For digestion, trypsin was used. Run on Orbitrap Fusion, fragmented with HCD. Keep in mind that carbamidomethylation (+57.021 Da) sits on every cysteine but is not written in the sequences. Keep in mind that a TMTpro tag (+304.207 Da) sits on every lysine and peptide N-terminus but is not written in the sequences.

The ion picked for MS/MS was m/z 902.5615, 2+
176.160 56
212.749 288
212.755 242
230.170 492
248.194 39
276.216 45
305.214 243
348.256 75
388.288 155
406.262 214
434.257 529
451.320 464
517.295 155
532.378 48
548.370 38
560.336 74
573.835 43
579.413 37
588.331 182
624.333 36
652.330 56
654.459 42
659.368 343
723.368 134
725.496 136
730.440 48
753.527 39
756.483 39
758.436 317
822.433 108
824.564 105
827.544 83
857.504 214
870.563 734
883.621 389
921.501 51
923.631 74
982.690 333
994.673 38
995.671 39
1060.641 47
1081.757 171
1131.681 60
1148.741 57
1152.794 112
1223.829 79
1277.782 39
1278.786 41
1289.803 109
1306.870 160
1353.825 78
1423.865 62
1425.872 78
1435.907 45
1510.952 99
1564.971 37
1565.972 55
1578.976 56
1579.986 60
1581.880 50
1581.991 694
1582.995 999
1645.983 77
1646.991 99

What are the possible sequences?
1. EM(+15.99)AAVVKK - 99%

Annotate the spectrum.
- tag ion, 305.214
- a1, 406.262
- b1, 434.257
- y1, 451.320
- b2-CH4SO, 517.295
- b3-CH4SO, 588.331
- a3, 624.333
- b3, 652.330
- b4-CH4SO, 659.368
- b4, 723.368
- b5-CH4SO, 758.436
- b5, 822.433
- b6-CH4SO, 857.504
- precursor-CH4SO++, 870.563
- y2, 883.621
- b6, 921.501
- y3, 982.690
- y4, 1081.757
- y5, 1152.794
- y6, 1223.829
- b7-CH4SO, 1289.803
- y7-CH4SO, 1306.870

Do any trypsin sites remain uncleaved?
The sequence shows 1: after K7.

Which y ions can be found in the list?
y1, y2, y3, y4, y5 and y6.

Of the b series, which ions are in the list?
b1, b3, b4, b5 and b6.

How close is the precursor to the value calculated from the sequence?
theoretical_mz=902.5628; error=-1.4 ppm.